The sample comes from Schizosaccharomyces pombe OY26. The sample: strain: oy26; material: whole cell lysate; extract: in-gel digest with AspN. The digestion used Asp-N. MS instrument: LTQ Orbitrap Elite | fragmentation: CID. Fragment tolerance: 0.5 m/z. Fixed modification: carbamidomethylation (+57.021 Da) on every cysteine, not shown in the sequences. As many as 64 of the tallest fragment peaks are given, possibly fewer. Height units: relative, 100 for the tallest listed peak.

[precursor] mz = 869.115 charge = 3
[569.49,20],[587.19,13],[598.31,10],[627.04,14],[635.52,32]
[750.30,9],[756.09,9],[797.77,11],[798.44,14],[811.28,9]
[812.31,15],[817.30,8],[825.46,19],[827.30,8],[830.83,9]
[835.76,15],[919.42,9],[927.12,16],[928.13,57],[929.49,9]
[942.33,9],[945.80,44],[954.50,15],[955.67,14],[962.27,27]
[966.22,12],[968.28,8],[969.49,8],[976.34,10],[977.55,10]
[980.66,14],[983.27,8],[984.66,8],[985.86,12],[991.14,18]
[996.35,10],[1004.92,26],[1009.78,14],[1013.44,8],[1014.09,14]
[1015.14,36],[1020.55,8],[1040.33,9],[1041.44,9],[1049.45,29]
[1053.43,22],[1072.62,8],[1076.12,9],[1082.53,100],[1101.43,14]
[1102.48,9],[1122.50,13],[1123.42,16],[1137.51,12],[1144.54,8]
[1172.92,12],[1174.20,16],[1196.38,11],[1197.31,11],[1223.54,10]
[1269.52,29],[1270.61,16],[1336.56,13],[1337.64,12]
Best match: DVFFAGIKEESLPAFENLSIHKN (prob. 0.99)
Chemical formula: C120H181N29O36; Calculated mass: 2604.3224 Da; Backbone bonds with an ion: 10 of 22; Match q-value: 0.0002; Protein match: Cytosolic neutral trehalase (ntp1, O42893); Order taken from the database: D1-V2, F4-A5, G6-I7, K8-S11, P13-A14, N17-L18, S19-N23
Matched peaks: 598.31 y5; 825.46 y7; 954.50 y8; 1101.43 y9; 1269.52 y11; 635.52 y11 2+; 928.13 y16 2+; 1013.44 y18 2+; 1122.50 y20 2+; 1196.38 y21 2+; 750.30 b7; 1223.54 b11; 1336.56 b12; 1102.48 y9 isotope; 1270.61 y11 isotope; 1337.64 b12 isotope